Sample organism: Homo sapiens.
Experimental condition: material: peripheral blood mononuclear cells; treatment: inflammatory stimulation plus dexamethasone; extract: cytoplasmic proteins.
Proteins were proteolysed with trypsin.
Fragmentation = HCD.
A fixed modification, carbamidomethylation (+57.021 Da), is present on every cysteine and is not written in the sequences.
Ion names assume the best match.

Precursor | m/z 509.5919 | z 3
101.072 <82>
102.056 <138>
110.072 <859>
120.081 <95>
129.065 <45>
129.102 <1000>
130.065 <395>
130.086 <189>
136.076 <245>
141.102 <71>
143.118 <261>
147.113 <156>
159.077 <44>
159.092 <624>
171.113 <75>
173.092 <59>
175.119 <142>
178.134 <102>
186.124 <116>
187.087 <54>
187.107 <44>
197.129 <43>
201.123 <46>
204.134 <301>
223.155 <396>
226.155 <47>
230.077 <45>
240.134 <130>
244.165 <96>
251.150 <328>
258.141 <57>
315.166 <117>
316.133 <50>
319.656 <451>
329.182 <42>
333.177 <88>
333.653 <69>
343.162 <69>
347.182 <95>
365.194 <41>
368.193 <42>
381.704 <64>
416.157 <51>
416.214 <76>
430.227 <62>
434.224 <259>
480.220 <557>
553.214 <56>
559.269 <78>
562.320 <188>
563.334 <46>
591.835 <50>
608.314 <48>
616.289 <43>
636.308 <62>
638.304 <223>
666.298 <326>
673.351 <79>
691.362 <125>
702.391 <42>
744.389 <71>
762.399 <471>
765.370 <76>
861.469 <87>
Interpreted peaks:
m/z 147.113: y1 +K
m/z 204.134: y2 +G
m/z 333.177: y3 +E
m/z 434.224: y4 +T
m/z 562.320: y5 +K
m/z 691.362: y6 +E
m/z 762.399: y7 +A
m/z 381.704: y7^2
m/z 861.469: y8 +V
m/z 251.150: b2 +HI
m/z 365.194: b3 +N
m/z 480.220: b4 +D
m/z 666.298: b5 +W
m/z 333.653: b5^2
m/z 765.370: b6 +V
m/z 129.102: y1-18
m/z 130.086: y1-17
m/z 186.124: y2-18
m/z 187.107: y2-17
m/z 315.166: y3-18
m/z 416.214: y4-18
m/z 673.351: y6-18
m/z 744.389: y7-18
m/z 347.182: b3-18
m/z 223.155: a2
m/z 638.304: a5
m/z 143.118: int. VA-28
m/z 171.113: int. VA
m/z 230.077: int. ND
m/z 329.182: int. AEK
m/z 343.162: int. IND
m/z 416.157: int. NDW
m/z 430.227: int. AEKT
m/z 102.056: Imm-E
m/z 110.072: Imm-H
m/z 159.092: Imm-W
Matches:
- HINDWVAEKTEGK - 0.99
Modified residues: none | Formula: C67H103N19O22 | Monoisotopic mass: 1525.7525 Da | Precursor mass error: +0.9 ppm | Matched intensity: 74% | Organism: Homo sapiens | Measured neutral mass: 1525.754 Da | Order taken from the database: H1-I2